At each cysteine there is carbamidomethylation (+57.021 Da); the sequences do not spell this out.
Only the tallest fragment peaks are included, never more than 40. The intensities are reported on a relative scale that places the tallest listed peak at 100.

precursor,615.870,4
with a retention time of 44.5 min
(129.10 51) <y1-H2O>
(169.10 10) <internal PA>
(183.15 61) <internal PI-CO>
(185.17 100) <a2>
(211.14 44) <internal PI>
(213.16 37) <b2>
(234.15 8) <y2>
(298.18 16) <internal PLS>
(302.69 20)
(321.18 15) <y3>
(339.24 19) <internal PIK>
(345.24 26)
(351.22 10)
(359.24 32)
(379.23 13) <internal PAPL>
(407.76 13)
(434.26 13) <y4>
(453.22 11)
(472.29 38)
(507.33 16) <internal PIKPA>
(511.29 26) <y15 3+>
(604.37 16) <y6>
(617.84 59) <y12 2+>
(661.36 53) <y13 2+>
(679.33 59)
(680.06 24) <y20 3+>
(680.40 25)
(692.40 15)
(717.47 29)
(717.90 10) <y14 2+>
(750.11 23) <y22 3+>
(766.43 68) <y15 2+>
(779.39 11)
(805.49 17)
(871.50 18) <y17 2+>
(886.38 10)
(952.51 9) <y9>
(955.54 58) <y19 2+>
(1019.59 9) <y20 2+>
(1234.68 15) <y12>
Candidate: LVPIKPAPLPLSPGKNSFGILSSK
How sure: 0.99
Next best: none close
Modifications: none; Chemical formula: C116H194N28O30; Theoretical neutral mass: 2459.4516 Da; Explained intensity: 71%; Bond coverage: 13 of 23

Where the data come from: For these spectra the fragmentation method was HCD. These are synthetic peptides, not a digest.